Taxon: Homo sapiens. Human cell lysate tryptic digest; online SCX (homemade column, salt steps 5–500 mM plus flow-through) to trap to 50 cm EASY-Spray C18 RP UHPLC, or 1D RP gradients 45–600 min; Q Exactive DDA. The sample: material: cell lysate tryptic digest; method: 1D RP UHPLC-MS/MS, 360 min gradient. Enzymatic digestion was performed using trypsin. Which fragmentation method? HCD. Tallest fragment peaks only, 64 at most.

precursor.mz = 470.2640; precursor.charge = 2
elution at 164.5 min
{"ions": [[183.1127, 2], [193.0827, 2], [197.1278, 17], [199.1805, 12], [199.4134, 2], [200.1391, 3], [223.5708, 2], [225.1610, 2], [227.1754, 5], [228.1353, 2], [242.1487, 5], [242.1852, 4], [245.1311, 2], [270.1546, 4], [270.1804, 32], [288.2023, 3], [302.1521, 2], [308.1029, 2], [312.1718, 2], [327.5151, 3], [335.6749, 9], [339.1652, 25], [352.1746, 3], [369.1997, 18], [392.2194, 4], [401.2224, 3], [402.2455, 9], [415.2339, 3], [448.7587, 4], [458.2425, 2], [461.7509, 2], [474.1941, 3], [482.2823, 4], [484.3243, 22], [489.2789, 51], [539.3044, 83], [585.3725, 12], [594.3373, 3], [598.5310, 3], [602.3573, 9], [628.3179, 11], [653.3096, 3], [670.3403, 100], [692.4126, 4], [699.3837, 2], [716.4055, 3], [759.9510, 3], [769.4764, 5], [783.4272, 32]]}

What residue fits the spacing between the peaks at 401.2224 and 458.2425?
The distance between the peaks is 57.0201, which fits the residue mass of glycine (G), 57.0215.

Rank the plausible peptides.
(+43.01)-LIMGIGHR, 0.99

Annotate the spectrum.
int(GIG): 228.1353
a2: 242.1852
int(IM): 245.1311
y5^2: 270.1546
b2: 270.1804
int(IMG): 302.1521
y2: 312.1718
y6^2: 335.6749
y3-17: 352.1746
y3: 369.1997
y7^2: 392.2194
b3: 401.2224
int(IMGI): 415.2339
b4: 458.2425
prec-17^2: 461.7509
y4: 482.2823
y5: 539.3044
y6-17: 653.3096
y6: 670.3403
y7: 783.4272